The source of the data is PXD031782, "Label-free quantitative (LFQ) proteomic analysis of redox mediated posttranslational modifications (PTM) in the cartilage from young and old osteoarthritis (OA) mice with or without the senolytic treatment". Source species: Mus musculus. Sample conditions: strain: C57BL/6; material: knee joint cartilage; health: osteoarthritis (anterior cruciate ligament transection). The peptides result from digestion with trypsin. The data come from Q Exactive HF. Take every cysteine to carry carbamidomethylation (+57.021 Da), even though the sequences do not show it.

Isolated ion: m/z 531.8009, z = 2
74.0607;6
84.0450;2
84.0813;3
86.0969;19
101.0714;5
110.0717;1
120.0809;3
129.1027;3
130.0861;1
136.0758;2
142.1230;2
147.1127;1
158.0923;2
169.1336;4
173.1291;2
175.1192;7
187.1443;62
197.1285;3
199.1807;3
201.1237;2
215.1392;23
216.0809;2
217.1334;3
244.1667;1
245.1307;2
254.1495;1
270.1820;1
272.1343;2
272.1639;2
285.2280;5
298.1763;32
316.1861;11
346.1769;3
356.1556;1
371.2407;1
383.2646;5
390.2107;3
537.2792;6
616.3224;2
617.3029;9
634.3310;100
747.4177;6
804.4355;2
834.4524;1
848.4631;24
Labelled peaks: a1 = 74.06, imm. L/I = 86.10, imm. F = 120.08, y1-NH3 = 158.09, y1 = 175.12, a2 = 187.14, b2-H2O = 197.13, b2 = 215.14, int. PF-CO = 217.13, int. PF = 245.13, y2-NH3 = 272.13, b3-H2O = 298.18, b3 = 316.19, int. PFT = 346.18, y3 = 390.21, y4 = 537.28, y5-H2O = 616.32, y5-NH3 = 617.30, y5 = 634.33, y6 = 747.42, y7 = 848.46
Call: TLTIPFTNR
Confidence: 99%
Lower-ranked matches: nothing close
PTMs: none | Precursor mass error: +0.3 ppm | Matched intensity: 86% | Cleavages seen: 6 of 8 | Observed mass: 1061.587 Da | Order taken from the database: T1-L2, T7-N8